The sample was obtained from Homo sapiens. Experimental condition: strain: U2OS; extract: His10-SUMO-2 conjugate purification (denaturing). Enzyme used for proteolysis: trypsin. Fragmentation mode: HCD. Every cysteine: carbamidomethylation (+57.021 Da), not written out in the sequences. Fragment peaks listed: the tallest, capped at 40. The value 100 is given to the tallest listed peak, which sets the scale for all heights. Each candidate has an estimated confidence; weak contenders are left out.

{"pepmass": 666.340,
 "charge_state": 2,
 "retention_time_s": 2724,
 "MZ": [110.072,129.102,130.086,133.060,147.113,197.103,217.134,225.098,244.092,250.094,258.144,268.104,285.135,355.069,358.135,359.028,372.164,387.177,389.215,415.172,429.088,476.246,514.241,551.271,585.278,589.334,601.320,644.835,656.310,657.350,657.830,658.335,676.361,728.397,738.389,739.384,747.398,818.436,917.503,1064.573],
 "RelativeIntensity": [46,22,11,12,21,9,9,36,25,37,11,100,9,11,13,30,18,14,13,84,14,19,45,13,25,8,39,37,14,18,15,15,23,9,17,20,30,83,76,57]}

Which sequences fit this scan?
[Carbamyl]-SHFVAASLSNQK, 99%

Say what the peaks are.
268.104 [b2] | 415.172 [b3] | 818.436 [y8] | 917.503 [y9] | 1064.573 [y10] | 110.072 [immonium H] | 514.241 [b4] | 601.320 [y11^2+] | 250.094 [b2-H2O] | 747.398 [y7] | 585.278 [b5] | 676.361 [y6] | 129.102 [y1-H2O] | 147.113 [y1] | 476.246 [y4] | 658.335 [parent-NH3^2+ isotope] | 657.830 [parent-NH3^2+] | 387.177 [a3] | 656.310 [b6] | 389.215 [y3] | 130.086 [y1-NH3] | 258.144 [y2-NH3] | 285.135 [internal HF] | 589.334 [y5]